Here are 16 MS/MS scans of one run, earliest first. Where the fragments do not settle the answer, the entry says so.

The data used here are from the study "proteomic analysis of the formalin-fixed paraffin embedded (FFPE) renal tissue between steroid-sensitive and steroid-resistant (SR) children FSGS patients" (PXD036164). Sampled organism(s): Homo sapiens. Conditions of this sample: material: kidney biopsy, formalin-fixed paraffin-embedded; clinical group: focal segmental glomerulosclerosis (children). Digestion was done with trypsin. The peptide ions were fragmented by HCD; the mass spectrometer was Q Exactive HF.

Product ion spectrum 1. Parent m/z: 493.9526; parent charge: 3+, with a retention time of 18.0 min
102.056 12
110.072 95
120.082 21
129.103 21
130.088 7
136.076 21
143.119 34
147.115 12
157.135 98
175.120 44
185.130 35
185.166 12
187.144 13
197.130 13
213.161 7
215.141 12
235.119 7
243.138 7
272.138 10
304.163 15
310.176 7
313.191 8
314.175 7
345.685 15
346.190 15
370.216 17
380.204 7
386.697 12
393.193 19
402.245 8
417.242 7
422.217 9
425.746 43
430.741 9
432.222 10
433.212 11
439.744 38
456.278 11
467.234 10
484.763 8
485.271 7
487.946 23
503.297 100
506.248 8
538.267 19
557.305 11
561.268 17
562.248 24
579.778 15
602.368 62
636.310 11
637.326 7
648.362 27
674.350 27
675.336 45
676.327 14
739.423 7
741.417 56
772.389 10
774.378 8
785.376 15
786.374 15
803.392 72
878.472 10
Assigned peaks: {"102.056": "imm(E)", "110.072": "imm(H)", "157.135": "a2+", "175.120": "y1+", "185.130": "b2+", "215.141": "EL-CO internal", "243.138": "EL internal", "370.216": "y6++", "402.245": "y3+", "430.741": "b8-H2O++", "439.744": "b8++", "456.278": "b4+", "487.946": "parent-H2O+++", "503.297": "y4+", "602.368": "y5+", "648.362": "y11++", "739.423": "y6+", "741.417": "b7+", "878.472": "b8+"}
Top candidate: AIK(me)ELGDHVTNLR
Estimated probability: 65%
Competing matches: AIKE(me)LGDHVTNLR, probability 20%
These differ only in where the modification sits.
Source protein: Ferritin heavy chain (FTH1, P02794)

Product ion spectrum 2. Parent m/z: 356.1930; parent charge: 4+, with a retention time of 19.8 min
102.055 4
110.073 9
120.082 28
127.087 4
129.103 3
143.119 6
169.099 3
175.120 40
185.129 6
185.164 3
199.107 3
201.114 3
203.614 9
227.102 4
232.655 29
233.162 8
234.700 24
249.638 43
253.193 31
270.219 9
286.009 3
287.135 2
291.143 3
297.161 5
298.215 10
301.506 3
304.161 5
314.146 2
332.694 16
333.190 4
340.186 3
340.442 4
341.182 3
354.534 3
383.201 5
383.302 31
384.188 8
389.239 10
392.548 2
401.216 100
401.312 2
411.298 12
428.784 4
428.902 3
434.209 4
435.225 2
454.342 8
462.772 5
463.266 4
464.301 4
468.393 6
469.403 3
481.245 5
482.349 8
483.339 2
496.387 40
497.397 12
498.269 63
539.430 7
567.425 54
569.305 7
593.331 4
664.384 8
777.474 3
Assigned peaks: {"102.055": "imm(E)", "110.073": "imm(H)", "120.082": "imm(F)", "175.120": "y1+", "232.655": "y3++", "314.146": "b5-H2O++", "332.694": "y5++", "354.534": "y8+++", "389.239": "y6++", "392.548": "y9+++", "462.772": "y7++", "464.301": "y3+", "664.384": "y5+", "777.474": "y6+"}
Top candidate: M(ox)VNHFIAEFK(me)R
Estimated probability: 85%
Competing matches: nothing close
Share of listed intensity explained: 22% | Source protein: Heat shock cognate 71 kDa protein (HSPA8, P11142) | Order taken from the database: M1-V2, A7-E8, F9-K10

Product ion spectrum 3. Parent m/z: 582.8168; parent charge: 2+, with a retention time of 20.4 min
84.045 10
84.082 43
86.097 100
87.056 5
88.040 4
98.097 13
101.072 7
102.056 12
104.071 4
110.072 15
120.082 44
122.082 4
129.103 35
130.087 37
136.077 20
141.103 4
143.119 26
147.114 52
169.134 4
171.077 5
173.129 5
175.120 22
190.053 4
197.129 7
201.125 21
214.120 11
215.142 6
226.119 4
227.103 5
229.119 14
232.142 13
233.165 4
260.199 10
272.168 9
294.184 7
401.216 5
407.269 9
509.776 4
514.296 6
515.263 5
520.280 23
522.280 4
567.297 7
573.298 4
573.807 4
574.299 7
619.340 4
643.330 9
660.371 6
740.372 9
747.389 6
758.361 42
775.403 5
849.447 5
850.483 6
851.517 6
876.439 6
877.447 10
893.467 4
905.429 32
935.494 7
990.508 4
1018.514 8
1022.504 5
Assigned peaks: {"84.045": "imm(E-H2O)", "84.082": "imm(K-NH3)", "86.097": "imm(L/I)", "88.040": "imm(D)", "102.056": "imm(E)", "120.082": "imm(F)", "129.103": "y1-H2O+", "130.087": "y1-NH3+", "147.114": "y1+", "260.199": "y2+", "407.269": "y3+", "514.296": "b4+", "573.807": "parent-H2O++", "574.299": "parent-NH3++", "643.330": "b5+", "758.361": "b6+", "876.439": "y7-NH3+", "893.467": "y7+", "905.429": "b7+", "1018.514": "b8+", "1022.504": "y8+"}
Top candidate: K(me)ELEEDFIK
Estimated probability: 90%
Competing matches: nothing close
Share of listed intensity explained: 57% | Source protein: Coactosin-like protein (COTL1, Q14019) | Order taken from the database: L3-E4

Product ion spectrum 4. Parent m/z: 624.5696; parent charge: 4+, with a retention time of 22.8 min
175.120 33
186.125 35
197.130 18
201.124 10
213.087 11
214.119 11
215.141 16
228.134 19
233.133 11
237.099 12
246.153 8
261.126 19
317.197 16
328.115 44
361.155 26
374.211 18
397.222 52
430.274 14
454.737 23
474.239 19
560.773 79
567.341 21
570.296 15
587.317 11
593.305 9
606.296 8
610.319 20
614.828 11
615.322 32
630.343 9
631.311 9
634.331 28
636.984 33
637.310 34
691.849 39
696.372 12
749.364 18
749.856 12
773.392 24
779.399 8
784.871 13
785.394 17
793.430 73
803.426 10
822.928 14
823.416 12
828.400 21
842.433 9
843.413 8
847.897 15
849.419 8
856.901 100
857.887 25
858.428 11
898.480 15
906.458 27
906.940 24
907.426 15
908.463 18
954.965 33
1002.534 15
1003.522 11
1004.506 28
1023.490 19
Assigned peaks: {"175.120": "y1+", "186.125": "a2+", "214.119": "b2+", "361.155": "b3+", "374.211": "M(ox)LL internal", "474.239": "b4+", "570.296": "y9++", "587.317": "b5+", "634.331": "y11++", "636.984": "y18+++", "691.849": "y12++", "749.364": "y13++", "784.871": "y14++", "828.400": "y15++", "847.897": "y16-H2O++", "856.901": "y16++", "898.480": "y7-NH3+", "954.965": "y18++", "1002.534": "y8+"}
Top candidate: NVM(ox)LLPVGSADDGAHSQNEK(me)LNR
Estimated probability: 65%
Competing matches: NVM(ox)LLPVGSADDGAHSQNE(me)KLNR, probability 25%
These differ only in where the modification sits.
Source protein: Cytosolic non-specific dipeptidase (CNDP2, Q96KP4)

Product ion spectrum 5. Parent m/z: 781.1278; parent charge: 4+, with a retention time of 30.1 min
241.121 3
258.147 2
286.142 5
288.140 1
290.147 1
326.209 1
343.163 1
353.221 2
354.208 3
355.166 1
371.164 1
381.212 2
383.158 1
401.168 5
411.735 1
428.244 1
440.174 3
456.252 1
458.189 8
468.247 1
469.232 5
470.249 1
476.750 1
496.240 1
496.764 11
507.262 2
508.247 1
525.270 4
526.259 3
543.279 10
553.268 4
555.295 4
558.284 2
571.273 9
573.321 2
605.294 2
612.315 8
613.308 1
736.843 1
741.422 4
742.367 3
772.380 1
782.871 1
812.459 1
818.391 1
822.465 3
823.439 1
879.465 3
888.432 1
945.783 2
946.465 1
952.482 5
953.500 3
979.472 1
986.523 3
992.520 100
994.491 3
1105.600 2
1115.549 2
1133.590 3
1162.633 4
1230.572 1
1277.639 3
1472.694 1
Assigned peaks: {"288.140": "b2+", "290.147": "y2+", "371.164": "b3-H2O+", "476.750": "y8++", "558.284": "b10++", "605.294": "y5+", "736.843": "y12++", "879.465": "b8-H2O+", "946.465": "b16++", "952.482": "y8+", "1115.549": "b10+", "1230.572": "b11+", "1472.694": "y12+"}
Top candidate: WTTAPK(me)PTM(ox)ADE(me)LYNQDYPIHSVEDR
Estimated probability: 20%
Competing matches: WTTAPK(me)PTM(ox)AD(me)ELYNQDYPIHSVEDR, probability 10%
These differ only in where the modification sits.

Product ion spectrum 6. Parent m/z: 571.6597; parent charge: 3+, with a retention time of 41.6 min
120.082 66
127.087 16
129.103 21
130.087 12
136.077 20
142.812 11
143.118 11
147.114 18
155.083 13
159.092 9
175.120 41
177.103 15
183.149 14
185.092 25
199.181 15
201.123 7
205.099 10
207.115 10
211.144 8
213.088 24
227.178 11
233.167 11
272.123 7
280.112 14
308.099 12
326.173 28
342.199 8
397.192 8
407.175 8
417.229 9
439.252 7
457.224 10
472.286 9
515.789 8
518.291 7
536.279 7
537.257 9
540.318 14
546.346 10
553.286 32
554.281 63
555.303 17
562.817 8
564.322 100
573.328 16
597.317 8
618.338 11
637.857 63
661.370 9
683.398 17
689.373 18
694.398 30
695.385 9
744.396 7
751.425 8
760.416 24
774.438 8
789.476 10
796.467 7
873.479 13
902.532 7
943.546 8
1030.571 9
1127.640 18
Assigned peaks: {"120.082": "imm(F)", "175.120": "y1+", "183.149": "PI-CO internal", "185.092": "a2+", "199.181": "IL-CO internal", "211.144": "PI internal", "213.088": "b2+", "227.178": "IL internal", "326.173": "b3+", "342.199": "y5++", "439.252": "b4+", "472.286": "y7++", "515.789": "y8++", "546.346": "y4+", "555.303": "y9-H2O++", "564.322": "y9++", "637.857": "y10++", "683.398": "y5+", "694.398": "y11++", "796.467": "y6+", "943.546": "y7+", "1030.571": "b9+", "1127.640": "y9+"}
Top candidate: DPILFPSFIHSQK(me2)R
Estimated probability: 85%
Competing matches: nothing close
Share of listed intensity explained: 50% | Source protein: Catalase (CAT, P04040) | Order taken from the database: D1-P2, S11-K13

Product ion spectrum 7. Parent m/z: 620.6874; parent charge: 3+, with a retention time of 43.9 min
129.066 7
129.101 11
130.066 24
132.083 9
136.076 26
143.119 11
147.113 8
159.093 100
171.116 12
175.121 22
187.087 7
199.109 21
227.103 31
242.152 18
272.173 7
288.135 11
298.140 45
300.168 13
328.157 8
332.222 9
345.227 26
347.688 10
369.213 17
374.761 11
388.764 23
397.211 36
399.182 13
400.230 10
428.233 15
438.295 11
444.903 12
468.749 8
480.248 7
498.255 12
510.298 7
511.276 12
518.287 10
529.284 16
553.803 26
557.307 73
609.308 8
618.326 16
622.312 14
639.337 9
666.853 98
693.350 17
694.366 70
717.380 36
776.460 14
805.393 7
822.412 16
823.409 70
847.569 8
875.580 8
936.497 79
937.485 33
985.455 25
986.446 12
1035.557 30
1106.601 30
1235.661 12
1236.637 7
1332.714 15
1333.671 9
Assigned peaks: {"136.076": "imm(Y)", "159.093": "imm(W)", "175.121": "y1+", "332.222": "b6++", "388.764": "b7++", "438.295": "b8++", "622.312": "y4+", "693.350": "y5+", "875.580": "b8+", "985.455": "y7+"}
Top candidate: RPK(me2)GVPLVYEAFNWR
Estimated probability: 35%
Competing matches: nothing close

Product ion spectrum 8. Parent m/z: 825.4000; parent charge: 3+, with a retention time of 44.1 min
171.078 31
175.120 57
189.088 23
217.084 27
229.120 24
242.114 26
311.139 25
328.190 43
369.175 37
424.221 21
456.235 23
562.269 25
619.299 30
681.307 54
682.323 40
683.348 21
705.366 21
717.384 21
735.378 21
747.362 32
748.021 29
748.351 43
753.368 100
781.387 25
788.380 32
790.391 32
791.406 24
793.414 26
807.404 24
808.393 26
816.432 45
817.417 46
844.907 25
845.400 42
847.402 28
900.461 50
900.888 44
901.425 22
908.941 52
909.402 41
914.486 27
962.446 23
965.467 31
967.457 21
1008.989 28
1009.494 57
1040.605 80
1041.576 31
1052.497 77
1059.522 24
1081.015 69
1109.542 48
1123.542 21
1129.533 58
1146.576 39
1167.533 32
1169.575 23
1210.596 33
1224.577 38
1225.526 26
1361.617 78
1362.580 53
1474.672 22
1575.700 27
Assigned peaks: {"175.120": "y1+", "189.088": "a2+", "217.084": "b2+", "242.114": "PGS internal", "456.235": "y3+", "619.299": "y4+", "681.307": "y10++", "683.348": "b13++", "748.351": "y5+", "753.368": "y19+++", "844.907": "y13++", "847.402": "y6+", "908.941": "y14++", "962.446": "y7+", "965.467": "y15++", "1008.989": "y16++", "1009.494": "y16++ isotope", "1052.497": "y17++", "1081.015": "y18++", "1129.533": "y19++", "1474.672": "y11+", "1575.700": "y12+"}
Top candidate: TDPGSSIQLTIHDFDVEYH(cam)SR
Estimated probability: 70%
Competing matches: nothing close

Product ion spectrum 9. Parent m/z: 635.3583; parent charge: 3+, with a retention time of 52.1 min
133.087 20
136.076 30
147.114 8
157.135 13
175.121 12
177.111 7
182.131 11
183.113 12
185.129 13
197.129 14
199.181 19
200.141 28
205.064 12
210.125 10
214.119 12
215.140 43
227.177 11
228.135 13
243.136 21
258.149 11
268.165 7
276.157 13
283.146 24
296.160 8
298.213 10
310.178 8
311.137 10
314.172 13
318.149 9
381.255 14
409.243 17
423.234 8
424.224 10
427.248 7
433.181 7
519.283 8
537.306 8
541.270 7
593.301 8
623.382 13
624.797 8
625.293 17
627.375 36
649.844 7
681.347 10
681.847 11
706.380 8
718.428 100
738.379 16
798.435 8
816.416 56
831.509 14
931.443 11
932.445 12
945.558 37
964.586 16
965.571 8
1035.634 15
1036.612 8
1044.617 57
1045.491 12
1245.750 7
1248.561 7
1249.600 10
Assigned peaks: {"136.076": "imm(Y)", "147.114": "y1+", "283.146": "a2+", "310.178": "y2+", "311.137": "b2+", "623.382": "y12++", "964.586": "y9+", "1035.634": "y10+", "1245.750": "y12+"}
Top candidate: FYAYNPLAGGLLTGK(me2)YK
Estimated probability: 35%
Competing matches: nothing close

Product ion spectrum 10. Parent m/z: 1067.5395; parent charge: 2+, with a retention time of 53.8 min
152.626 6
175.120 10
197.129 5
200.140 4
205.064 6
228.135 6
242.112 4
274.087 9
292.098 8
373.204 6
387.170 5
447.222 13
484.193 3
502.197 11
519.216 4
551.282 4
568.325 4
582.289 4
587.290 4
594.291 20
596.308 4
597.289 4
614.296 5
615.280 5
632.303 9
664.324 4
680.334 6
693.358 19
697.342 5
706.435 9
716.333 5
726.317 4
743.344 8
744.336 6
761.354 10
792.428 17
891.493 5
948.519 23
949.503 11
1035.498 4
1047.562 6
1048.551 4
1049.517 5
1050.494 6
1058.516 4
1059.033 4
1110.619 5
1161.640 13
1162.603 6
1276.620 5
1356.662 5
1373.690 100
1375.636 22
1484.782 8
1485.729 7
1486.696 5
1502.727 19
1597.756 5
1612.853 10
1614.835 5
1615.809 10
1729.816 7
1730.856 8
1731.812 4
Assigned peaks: nothing assigned
Top candidate: no reliable match

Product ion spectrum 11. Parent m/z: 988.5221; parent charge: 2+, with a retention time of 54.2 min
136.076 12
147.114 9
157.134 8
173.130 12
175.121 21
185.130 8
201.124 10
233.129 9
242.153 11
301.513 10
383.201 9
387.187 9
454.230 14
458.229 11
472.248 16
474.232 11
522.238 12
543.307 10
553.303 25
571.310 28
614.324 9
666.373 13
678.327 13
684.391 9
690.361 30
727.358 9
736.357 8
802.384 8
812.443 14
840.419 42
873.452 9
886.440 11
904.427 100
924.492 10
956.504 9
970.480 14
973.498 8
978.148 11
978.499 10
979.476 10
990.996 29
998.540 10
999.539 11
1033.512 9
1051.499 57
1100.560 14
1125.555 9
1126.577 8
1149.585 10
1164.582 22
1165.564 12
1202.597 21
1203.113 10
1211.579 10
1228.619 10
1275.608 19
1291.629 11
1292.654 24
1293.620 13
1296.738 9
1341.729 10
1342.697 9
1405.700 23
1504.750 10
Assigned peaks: {"147.114": "y1+", "157.134": "a2+", "185.130": "b2+", "242.153": "b3+", "387.187": "GTEV internal", "454.230": "b5-H2O+", "472.248": "b5+", "522.238": "y5+", "553.303": "b6-H2O+", "571.310": "b6+", "666.373": "b7-H2O+", "678.327": "y6+", "684.391": "b7+", "812.443": "b8+", "904.427": "y8+", "1051.499": "y9+", "1164.582": "y10+", "1275.608": "y11-NH3+", "1292.654": "y11+", "1341.729": "y12-CH4SO+", "1405.700": "y12+"}
Top candidate: ALGTEVIQLFPEK(fo)GNM(ox)GK
Estimated probability: 90%
Competing matches: nothing close
Share of listed intensity explained: 46% | Source protein: Apoptosis-inducing factor 1, mitochondrial (AIFM1, O95831) | Order taken from the database: A1-L2, T4-E5, P11-E12, G14-G17

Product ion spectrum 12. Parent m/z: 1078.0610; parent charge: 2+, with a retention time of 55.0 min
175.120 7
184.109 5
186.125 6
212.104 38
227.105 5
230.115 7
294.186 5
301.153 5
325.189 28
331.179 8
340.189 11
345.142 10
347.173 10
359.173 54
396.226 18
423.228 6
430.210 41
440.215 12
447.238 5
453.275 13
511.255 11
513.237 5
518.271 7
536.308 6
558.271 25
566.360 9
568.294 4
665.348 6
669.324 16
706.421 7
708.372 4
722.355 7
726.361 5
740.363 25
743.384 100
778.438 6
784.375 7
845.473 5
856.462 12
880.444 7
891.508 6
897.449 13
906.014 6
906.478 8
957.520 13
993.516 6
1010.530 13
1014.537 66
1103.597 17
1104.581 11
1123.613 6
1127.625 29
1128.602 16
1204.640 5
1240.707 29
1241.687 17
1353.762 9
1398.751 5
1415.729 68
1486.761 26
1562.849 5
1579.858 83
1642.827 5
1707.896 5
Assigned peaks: {"212.104": "b2-H2O+", "230.115": "b2+", "294.186": "y2+", "325.189": "PAK(fo) internal", "345.142": "b3+", "396.226": "PAK(fo)A internal", "423.228": "y3+", "440.215": "DPAK(fo) internal", "513.237": "b5+", "536.308": "y4+", "665.348": "y5+", "669.324": "b6+", "708.372": "y12++", "722.355": "b7-H2O+", "740.363": "b7+", "778.438": "y6+", "891.508": "y7+", "1103.597": "y9+", "1204.640": "y10+", "1415.729": "y12+", "1486.761": "y13+"}
Top candidate: TQDPAK(fo)APNTPDILEIEFK
Estimated probability: 90%
Competing matches: nothing close
Share of listed intensity explained: 31% | Source protein: Argininosuccinate synthase (ASS1, P00966) | Order taken from the database: T1-Q2, P4-A5, P8-N9, P11-D12, F18-K19

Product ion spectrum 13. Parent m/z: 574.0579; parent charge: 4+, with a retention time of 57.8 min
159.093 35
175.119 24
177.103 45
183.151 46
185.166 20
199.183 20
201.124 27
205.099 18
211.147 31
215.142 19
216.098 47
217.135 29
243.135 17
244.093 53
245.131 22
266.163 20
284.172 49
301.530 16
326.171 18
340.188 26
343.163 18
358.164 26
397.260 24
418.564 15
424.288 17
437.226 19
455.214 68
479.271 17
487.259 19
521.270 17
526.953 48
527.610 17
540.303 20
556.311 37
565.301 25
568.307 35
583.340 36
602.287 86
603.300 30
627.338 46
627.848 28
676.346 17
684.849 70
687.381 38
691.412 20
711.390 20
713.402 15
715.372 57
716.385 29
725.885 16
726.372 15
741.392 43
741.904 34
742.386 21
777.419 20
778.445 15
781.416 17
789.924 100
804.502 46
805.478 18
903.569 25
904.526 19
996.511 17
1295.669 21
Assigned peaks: {"159.093": "imm(W)", "217.135": "a2+", "245.131": "b2+", "266.163": "y2-H2O+", "284.172": "y2+", "326.171": "DIP internal", "340.188": "PLE internal", "358.164": "LED internal", "397.260": "y3+", "418.564": "y10+++", "455.214": "PLED internal", "487.259": "b4+", "526.953": "y13+++", "583.340": "y4+", "602.287": "b5+", "627.338": "y10++", "676.346": "y11-NH3++", "684.849": "y11++", "687.381": "a6+", "711.390": "y5+", "715.372": "b6+", "716.385": "b18+++", "726.372": "PLDEK(me)E internal", "741.392": "y12++", "781.416": "y13-NH3++", "789.924": "y13++", "996.511": "b17-H2O++"}
Top candidate: FPLEDIPLDEK(me)EAAQWLHK
Estimated probability: 50%
Competing matches: FPLEDIPLDEKE(me)AAQWLHK, probability 20%; FPLEDIPLDE(me)KEAAQWLHK, probability 20%
These differ only in where the modification sits.
Source protein: 1-acyl-sn-glycerol-3-phosphate acyltransferase gamma (AGPAT3, Q9NRZ7)

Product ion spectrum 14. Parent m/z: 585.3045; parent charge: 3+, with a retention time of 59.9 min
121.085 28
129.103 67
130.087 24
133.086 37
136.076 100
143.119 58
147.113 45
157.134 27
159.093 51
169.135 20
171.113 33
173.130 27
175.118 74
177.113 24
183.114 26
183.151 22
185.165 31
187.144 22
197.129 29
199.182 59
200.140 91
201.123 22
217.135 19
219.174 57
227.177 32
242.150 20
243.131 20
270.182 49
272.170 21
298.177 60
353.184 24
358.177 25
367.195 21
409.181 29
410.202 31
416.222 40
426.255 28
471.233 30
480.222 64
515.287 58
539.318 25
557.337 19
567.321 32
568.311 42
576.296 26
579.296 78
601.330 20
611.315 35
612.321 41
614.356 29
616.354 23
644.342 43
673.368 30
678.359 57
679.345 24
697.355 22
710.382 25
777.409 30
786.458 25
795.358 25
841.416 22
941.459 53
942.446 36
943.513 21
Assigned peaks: {"136.076": "imm(Y)", "171.113": "a2+", "175.118": "y1+", "270.182": "a3+", "298.177": "b3+", "409.181": "y3+", "416.222": "y4-CH4SO+", "480.222": "y4+", "539.318": "b5+", "579.296": "y5+", "614.356": "y6-CH4SO+", "678.359": "y6+", "841.416": "y7+"}
Top candidate: (fo)-IGVQLTDSAYVVASM(ox)R
Estimated probability: 60%
Competing matches: nothing close

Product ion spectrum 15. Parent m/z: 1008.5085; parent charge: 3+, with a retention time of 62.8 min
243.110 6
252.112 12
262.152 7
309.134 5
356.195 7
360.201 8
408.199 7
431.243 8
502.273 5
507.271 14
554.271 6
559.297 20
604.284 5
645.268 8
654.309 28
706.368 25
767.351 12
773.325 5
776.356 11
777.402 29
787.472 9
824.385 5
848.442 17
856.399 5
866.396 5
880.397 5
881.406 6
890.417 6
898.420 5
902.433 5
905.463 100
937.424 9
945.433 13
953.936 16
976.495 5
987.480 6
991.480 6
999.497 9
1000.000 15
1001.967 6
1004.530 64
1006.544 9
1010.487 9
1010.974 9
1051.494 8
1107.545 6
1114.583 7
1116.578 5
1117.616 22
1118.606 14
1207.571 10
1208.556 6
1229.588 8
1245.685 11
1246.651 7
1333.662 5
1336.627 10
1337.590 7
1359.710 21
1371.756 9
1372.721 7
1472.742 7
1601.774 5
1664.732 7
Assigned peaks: {"243.110": "NQ internal", "252.112": "b2+", "309.134": "b3+", "356.195": "LNQ internal", "360.201": "y3+", "408.199": "b4+", "431.243": "y4+", "502.273": "y5+", "507.271": "b5+", "559.297": "y6+", "604.284": "b11++", "654.309": "b6+", "706.368": "y7+", "767.351": "b14-H2O++", "776.356": "b14++", "777.402": "y8+", "824.385": "b15-NH3++", "848.442": "y9+", "866.396": "b8+", "881.406": "b16-NH3++", "905.463": "y10+", "937.424": "b9+", "945.433": "b17-NH3++", "953.936": "b17++", "1001.967": "b18-NH3++", "1004.530": "y11+", "1010.487": "b18++", "1051.494": "b19-NH3++", "1117.616": "y12+", "1207.571": "b11+", "1245.685": "y13+", "1336.627": "b12+", "1359.710": "y14+"}
Top candidate: NHGVVM(ox)PDANK(fo)ENTLNQLVGAAFGAAGQR
Estimated probability: 90%
Competing matches: nothing close
Share of listed intensity explained: 71% | Source protein: Methylmalonate-semialdehyde/malonate-semialdehyde dehydrogenase [acylating], mitochondrial (ALDH6A1, Q02252) | Order taken from the database: N1-H2, P7-D8, N10-K11, N13-T14, G27-R29

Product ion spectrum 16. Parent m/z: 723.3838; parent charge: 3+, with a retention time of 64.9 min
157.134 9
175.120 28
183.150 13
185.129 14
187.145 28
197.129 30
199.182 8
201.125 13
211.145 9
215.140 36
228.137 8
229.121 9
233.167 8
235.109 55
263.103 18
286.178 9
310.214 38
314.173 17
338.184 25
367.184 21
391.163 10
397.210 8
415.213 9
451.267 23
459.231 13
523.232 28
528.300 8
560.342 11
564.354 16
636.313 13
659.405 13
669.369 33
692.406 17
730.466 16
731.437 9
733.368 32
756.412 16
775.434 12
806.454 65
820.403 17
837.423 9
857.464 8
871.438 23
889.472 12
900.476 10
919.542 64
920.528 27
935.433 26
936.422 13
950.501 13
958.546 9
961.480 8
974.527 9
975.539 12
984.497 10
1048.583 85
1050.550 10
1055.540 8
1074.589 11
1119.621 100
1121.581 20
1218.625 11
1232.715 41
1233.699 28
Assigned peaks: {"175.120": "y1+", "235.109": "a2+", "263.103": "b2+", "310.214": "PVL internal", "367.184": "y7++", "391.163": "b3+", "459.231": "y5-CH4SO+", "523.232": "y5+", "636.313": "y6+", "669.369": "y7-CH4SO+", "733.368": "y7+", "820.403": "y8+", "837.423": "b7+", "889.472": "y17++", "935.433": "y9+", "950.501": "b8+", "1218.625": "y12+", "1233.699": "b11+"}
Top candidate: DFQPVLHLVALN(deam)SPLSGGM(ox)R
Estimated probability: 99%
Competing matches: nothing close
Share of listed intensity explained: 30% | Source protein: Collagen alpha-1(XVIII) chain (COL18A1, P39060) | Order taken from the database: D1-F2, P4-H7, V9-L11, S16-M19